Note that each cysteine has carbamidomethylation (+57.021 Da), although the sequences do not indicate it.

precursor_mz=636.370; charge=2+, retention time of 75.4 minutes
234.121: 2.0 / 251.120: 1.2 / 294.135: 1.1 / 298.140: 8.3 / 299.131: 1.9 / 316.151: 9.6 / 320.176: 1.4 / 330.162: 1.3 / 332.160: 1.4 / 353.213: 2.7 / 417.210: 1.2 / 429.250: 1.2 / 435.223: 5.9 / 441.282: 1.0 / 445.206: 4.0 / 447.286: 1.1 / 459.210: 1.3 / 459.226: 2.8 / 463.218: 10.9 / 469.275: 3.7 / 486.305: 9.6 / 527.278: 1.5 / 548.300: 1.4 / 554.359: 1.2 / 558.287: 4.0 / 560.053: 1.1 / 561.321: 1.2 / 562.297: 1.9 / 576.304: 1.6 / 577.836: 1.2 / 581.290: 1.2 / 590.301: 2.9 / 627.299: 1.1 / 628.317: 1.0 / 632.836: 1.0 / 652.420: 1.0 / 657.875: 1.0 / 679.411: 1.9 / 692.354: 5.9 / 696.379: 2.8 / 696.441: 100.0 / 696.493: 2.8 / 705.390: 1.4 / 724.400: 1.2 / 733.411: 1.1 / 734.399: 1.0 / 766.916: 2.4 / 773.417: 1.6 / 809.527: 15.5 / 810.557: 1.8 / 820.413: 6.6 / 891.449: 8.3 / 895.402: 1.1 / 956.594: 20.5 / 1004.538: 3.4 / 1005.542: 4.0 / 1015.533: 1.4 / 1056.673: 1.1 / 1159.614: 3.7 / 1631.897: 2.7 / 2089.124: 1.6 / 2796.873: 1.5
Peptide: ESVFIPIPITR (confidence 90%)
Modified residues: none
Calculated mass: 1270.7285 Da
Bonds covered: 4 of 10
Residues whose order the peaks leave open: E1-V3, P6-I7, P8-R11
Identified fragments:
mz,ion
298.140,b3-H2O
316.151,b3
435.223,a4
445.206,b4-H2O
463.218,b4
469.275,y4-NH3
486.305,y4
576.304,b5
679.411,y6-NH3
696.441,y6
809.527,y7
956.594,y8

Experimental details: Species: Adineta vaga. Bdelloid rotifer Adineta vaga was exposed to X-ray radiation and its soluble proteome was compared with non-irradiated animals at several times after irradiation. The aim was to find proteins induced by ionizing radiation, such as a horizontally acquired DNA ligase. Sample conditions: material: whole animal soluble protein extract. Digestion protease: trypsin. Spectra were acquired on timsTOF Pro.